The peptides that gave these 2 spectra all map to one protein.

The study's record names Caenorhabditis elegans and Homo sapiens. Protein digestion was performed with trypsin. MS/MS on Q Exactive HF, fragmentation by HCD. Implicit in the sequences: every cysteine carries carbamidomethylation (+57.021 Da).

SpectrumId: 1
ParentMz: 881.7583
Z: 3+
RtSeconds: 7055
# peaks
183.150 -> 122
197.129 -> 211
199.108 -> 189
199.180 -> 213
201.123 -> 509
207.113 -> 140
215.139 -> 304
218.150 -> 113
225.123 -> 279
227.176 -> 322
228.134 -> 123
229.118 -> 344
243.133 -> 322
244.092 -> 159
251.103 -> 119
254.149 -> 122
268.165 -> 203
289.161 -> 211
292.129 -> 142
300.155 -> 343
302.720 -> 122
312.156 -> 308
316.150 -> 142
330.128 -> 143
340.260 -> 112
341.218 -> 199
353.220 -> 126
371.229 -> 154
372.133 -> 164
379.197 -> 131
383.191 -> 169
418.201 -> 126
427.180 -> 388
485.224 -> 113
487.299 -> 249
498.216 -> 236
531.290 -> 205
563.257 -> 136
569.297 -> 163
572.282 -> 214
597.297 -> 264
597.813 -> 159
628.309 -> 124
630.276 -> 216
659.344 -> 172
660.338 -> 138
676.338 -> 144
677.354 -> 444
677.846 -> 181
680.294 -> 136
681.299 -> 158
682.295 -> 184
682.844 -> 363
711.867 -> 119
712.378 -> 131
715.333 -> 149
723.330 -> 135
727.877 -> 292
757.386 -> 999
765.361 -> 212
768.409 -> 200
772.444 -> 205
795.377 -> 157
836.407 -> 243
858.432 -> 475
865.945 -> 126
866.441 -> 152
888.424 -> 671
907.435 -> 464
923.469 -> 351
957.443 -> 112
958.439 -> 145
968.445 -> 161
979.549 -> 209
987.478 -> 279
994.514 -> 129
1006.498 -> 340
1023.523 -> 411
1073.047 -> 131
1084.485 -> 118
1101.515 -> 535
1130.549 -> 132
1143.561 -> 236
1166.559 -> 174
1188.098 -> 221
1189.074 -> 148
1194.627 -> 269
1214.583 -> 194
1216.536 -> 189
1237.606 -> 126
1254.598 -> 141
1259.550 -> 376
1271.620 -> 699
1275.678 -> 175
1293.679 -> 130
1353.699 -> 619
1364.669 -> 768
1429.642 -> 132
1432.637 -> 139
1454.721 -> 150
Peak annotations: 289.161 = y2 +NR, 418.201 = y3 +E, 531.290 = y4 +I, 660.338 = y5 +E, 757.386 = y6 +P, 379.197 = y6 2+, 858.432 = y7 +T, 987.478 = y8 +E, 1101.515 = y9 +N, 1214.583 = y10 +L, 1271.620 = y11 +G, 292.129 = b2 +YQ, 563.257 = b4 +N(deam)R, 676.338 = b5 +I, 888.424 = b7 +PD, 1259.550 = b10 +PCN, 630.276 = b10 2+, 1429.642 = b12 +IG, 715.333 = b12 2+, 1084.485 = y9-NH3, 1254.598 = y11-NH3, 968.445 = b8-NH3, 372.133 = internal PCN
Candidates:
- YQN(deam)RIPDPCNIGLNETPEIENR	0.95

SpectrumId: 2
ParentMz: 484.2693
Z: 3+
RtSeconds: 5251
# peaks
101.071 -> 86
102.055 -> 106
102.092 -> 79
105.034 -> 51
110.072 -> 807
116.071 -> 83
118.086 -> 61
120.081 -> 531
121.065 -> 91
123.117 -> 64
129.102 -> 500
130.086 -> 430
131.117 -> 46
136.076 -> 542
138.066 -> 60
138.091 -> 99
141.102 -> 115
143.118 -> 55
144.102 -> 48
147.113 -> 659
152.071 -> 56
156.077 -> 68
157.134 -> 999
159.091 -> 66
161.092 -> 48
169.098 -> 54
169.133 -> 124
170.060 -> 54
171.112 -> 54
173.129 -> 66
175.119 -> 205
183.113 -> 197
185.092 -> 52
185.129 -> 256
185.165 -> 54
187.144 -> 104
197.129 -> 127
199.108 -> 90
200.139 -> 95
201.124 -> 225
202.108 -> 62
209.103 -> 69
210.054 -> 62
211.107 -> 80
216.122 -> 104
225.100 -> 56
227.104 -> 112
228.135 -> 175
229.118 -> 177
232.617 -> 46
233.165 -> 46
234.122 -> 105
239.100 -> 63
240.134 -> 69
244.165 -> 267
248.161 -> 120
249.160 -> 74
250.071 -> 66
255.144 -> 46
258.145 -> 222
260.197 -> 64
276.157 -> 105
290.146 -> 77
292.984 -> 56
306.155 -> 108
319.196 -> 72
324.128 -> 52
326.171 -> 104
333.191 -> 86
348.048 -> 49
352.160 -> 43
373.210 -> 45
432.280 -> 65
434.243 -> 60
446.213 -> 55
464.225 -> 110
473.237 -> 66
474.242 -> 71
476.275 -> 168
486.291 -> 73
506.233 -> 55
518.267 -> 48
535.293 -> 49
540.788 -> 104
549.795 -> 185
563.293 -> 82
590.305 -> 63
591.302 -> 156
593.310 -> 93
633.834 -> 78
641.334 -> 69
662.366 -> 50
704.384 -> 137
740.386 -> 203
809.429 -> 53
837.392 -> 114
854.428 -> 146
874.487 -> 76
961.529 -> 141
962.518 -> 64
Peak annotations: 147.113 = y1 +K, 276.157 = y2 +Q(deam), 476.275 = y4 +SL, 591.302 = y5 +D, 704.384 = y6 +L, 874.487 = y8 +AV, 961.529 = y9 +S, 549.795 = y10 2+ +H, 633.834 = y12 2+ +PA, 185.129 = b2 +AL, 129.102 = y1-H2O, 130.086 = y1-NH3, 258.145 = y2-H2O, 540.788 = y10-H2O 2+, 157.134 = a2, 306.155 = internal PAH, 464.225 = internal PAHSA, 563.293 = internal PAHSAV, 110.072 = Imm-H
Candidates:
- ALPAHSAVLDSLQ(deam)K	0.99

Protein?
ATP synthase subunit d, mitochondrial (atp-5, Q17763, Caenorhabditis elegans).

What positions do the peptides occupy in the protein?
ALPAHSAVLDSLQK (62-75), YQNRIPDPCNIGLNETPEIENR (154-175).

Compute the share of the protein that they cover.
The sequence coverage is 36 of 191 residues, equal to 19%.